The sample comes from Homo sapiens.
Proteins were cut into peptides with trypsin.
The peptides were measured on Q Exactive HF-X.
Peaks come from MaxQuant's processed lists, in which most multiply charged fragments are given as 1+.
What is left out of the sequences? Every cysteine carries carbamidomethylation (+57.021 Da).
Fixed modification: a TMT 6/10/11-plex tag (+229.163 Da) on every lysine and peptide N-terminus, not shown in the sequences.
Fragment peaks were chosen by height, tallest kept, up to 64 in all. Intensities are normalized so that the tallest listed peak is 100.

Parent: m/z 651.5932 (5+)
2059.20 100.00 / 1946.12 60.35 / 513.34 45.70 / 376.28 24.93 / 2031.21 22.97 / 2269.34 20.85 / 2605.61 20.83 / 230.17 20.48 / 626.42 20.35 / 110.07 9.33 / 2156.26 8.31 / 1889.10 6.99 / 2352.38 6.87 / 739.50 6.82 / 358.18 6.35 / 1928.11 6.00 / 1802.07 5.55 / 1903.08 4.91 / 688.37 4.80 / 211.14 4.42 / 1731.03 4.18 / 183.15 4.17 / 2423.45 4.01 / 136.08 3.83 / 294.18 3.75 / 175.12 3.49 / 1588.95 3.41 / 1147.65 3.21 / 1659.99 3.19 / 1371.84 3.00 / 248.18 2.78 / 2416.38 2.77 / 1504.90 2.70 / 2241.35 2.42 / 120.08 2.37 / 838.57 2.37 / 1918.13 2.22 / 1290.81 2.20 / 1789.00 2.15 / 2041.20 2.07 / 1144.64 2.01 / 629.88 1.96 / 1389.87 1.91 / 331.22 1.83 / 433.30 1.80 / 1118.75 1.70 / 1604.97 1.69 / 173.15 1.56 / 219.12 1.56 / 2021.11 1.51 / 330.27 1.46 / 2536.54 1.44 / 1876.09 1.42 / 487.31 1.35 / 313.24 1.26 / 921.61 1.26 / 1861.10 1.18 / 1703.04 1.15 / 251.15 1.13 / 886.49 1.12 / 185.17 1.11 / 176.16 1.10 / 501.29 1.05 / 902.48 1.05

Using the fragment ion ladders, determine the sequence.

The neutral mass calculated from the precursor m/z 651.5932 and charge 5+ is 3252.930 Da.

We read the y series from the C-terminus, starting from water plus a proton (19.018):
y1 376.28: +357.26 = K(+229.16)
y2 513.34: +137.06 = H
y3 626.42: +113.08 = L/I
y4 739.50: +113.08 = L/I
y5 838.57: +99.07 = V
From the final y ion to the whole peptide (MH+): 2415.37 = residues not identified by this step

Stepping through the b ions from the N-terminus, beginning from a proton (1.007):
b1 331.22: +330.21 = T with the terminal +229.16
b? 688.37: +357.15 = residues not identified by this step
b? 1588.95: +900.58 = residues not identified by this step
b? 1659.99: +71.04 = A
b? 1731.03: +71.04 = A
b? 1802.07: +71.04 = A
b? 1889.10: +87.03 = S
b? 1946.12: +57.02 = G
b? 2059.20: +113.08 = L/I
b? 2156.26: +97.06 = P
b? 2269.34: +113.08 = L/I
b? 2416.38: +147.04 = M(+15.99)

The steps fix T[357.15][900.58]AAASGLPLM(ox)VLLHK, where a mass stands for residues that they leave open. Each L may be isoleucine.

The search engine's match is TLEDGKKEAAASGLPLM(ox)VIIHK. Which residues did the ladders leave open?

LED weighs 357.154, for the gap of 357.15.
GK(tmt)K(tmt)E weighs 900.580, for the gap of 900.58.
Peptide mass: 3252.929 Da (calculated).

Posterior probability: 0.99
Identified fragments: 110.07 (immonium H), 183.15 (int. LP-CO), 211.14 (int. LP), 230.17 (cleaved tag), 251.15 (int. IH), 331.22 (b1), 358.18 (int. PLM(ox)), 376.28 (y1), 487.31 (b7(3+)), 513.34 (y2), 626.42 (y3), 688.37 (b4), 739.50 (y4), 838.57 (y5), 921.61 (y6-CH4SO), 1588.95 (b8), 1659.99 (b9), 1703.04 (a10), 1731.03 (b10), 1802.07 (b11), 1861.10 (a12), 1889.10 (b12), 1918.13 (a13), 1928.11 (b13-H2O), 1946.12 (b13), 2031.21 (a14), 2041.20 (b14-H2O), 2059.20 (b14), 2156.26 (b15), 2241.35 (a16), 2269.34 (b16), 2352.38 (b17-CH4SO), 2416.38 (b17)